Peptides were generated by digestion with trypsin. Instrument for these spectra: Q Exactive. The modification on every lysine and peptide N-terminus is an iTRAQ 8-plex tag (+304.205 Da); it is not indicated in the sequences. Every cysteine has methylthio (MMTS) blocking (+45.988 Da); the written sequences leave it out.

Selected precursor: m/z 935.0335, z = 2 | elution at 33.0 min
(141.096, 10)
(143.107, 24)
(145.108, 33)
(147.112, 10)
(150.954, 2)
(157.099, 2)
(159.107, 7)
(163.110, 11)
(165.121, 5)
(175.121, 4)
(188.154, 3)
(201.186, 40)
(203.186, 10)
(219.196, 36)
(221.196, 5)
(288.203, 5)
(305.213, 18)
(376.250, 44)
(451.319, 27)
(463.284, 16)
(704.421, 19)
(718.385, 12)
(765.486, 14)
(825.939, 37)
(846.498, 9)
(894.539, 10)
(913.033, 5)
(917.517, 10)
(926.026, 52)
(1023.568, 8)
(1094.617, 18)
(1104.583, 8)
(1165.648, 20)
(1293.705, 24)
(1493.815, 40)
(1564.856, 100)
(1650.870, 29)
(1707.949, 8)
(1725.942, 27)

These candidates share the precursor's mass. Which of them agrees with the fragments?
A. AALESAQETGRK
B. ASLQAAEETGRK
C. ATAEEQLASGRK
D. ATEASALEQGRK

Option B. Matches (b and y ions) = 6 for A, 13 for B, 3 for C and 3 for D.

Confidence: 99%
Peak identities: 451.319 -> y(1), 765.486 -> y(4), 894.539 -> y(5), 1023.568 -> y(6), 1094.617 -> y(7), 1165.648 -> y(8), 1293.705 -> y(9), 1493.815 -> y(11), 376.250 -> b(1), 463.284 -> b(2), 704.421 -> b(4), 846.498 -> b(6), 1104.583 -> b(8), 926.026 -> prec-H2O++, 305.213 -> whole tag